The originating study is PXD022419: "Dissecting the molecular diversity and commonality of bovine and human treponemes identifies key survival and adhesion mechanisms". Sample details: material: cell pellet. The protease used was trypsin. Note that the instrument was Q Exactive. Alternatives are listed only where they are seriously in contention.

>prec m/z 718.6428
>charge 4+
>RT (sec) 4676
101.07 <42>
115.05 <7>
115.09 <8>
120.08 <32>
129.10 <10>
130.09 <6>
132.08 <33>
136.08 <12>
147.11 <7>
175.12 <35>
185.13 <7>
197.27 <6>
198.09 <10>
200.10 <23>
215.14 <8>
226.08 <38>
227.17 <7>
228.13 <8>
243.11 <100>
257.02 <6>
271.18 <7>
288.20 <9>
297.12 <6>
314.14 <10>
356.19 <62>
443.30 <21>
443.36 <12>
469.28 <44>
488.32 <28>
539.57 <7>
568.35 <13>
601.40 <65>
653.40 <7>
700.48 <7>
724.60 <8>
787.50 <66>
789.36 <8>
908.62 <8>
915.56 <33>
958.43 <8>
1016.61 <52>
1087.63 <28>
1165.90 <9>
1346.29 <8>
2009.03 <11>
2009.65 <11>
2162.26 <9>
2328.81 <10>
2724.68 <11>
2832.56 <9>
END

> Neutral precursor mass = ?
It comes to 2870.542 Da, via (m/z − 1.00728) × 4.

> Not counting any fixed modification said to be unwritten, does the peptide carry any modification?
Yes. To report: oxidation on M11.

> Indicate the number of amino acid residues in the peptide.
It has 27 residues.

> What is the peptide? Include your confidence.
NQILVQSGTAM(+15.99)LAQANQATQSVLSLLR
How sure: secure

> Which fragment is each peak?
imm(Q) = 101.07, y1 = 175.12, internal LA = 185.13, internal AQ = 200.10, b2-17 = 226.08, internal IL = 227.17, internal VQ = 228.13, b2 = 243.11, y2-17 = 271.18, y2 = 288.20, internal QAN = 314.14, b3 = 356.19, b4 = 469.28, y4 = 488.32, b5 = 568.35, y5 = 601.40, y6 = 700.48, y7 = 787.50, y8 = 915.56, y9 = 1016.61, y10 = 1087.63

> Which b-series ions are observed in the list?
b2, b3, b4 and b5.

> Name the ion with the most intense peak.
That peak, m/z 243.11, is b2: the first 2 residues (NQ), charge 1+.

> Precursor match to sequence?
The calculated value is m/z 718.6394, and the resulting error is +4.8 ppm.